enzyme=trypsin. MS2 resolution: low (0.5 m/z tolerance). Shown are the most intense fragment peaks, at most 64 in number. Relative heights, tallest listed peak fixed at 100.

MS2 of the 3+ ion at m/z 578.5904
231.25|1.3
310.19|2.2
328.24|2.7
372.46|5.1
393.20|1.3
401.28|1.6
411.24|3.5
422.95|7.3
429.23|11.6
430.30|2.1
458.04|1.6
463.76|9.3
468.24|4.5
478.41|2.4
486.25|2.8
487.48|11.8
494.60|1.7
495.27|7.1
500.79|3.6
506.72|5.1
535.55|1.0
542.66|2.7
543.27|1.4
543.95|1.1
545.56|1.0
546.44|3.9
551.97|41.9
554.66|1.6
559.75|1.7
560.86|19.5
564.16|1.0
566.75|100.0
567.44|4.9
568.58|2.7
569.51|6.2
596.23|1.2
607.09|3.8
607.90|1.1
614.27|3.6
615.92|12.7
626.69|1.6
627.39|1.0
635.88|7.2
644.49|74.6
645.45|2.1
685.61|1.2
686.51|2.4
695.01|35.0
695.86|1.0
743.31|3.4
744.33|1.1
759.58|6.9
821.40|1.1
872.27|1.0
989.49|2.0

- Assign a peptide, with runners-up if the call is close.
  ESETGQEETGSHSVTR
Posterior probability: 0.99
Lower-ranked matches: none found

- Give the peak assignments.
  {"328.24": "b3-H2O", "422.95": "y8++", "429.23": "b4-H2O", "430.30": "b4-H2O 13C", "463.76": "y13+++", "486.25": "b5-H2O", "487.48": "y9++ or b9-H2O++", "506.72": "y14+++", "551.97": "y10++", "614.27": "b6-H2O", "615.92": "y11++", "644.49": "y12++", "695.01": "y13++", "759.58": "y14++"}

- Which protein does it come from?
  Biogenesis of lysosome-related organelles complex 1 subunit 3 (A0A8W8JGP0), residues 66 to 81; the same sequence is also encoded elsewhere (other genes: 3).

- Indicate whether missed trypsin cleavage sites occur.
  Zero missed sites.